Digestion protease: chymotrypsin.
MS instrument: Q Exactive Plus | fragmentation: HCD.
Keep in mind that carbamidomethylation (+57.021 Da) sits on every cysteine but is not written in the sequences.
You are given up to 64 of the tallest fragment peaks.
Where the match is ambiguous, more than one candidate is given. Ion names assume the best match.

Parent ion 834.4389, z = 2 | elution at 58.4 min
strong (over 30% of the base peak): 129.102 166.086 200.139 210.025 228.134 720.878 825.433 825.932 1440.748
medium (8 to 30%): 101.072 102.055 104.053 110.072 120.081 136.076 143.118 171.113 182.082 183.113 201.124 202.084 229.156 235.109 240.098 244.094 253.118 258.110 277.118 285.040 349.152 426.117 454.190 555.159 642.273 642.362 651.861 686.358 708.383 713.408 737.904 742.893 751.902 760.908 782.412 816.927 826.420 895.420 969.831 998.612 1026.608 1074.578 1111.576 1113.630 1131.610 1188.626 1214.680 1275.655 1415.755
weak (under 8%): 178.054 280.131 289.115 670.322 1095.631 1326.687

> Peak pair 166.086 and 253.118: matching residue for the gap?
The peaks are 87.032 apart, matching serine (S) with residue mass 87.032.

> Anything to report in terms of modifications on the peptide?
No, there is none to report.

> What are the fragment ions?
y1 (166.09), y2 (253.12), y5 (454.19), y7 (642.27), y11 (1111.58), y13 (1326.69), y15 (1440.75), y15^2+ (720.88), b2 (228.13), b7 (713.41), b10 (1026.61), b11 (1113.63), b12 (1214.68), b15 (1415.76), b15^2+ (708.38), b16^2+ (751.90), y2-H2O (235.11), y4-H2O (349.15), b11-H2O (1095.63), b13-H2O^2+ (642.36), b16-H2O^2+ (742.89), a2 (200.14), a10 (998.61), precursor-H2O^2+ (825.43), precursor-NH3^2+ (825.93), int. LG-CO (143.12), int. LG (171.11), int. IS-H2O (183.11), int. IS (201.12), int. GGS (202.08), int. SGGS (289.12), immonium F (120.08)

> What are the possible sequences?
NLGGSKRISISTSGGSF
Match confidence: 99%
Could also be: none in contention

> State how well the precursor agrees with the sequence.
Theoretical m/z = 834.4392, thus error = -0.4 ppm.

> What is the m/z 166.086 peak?
The ion y1 accounts for m/z 166.086: the last residue (F), charge 1+.

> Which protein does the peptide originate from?
Keratin, type II cytoskeletal 5 (KRT5, P13647), residues 67 to 83.

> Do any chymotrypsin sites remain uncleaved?
Missed cleavages: 1; C-terminal to L2.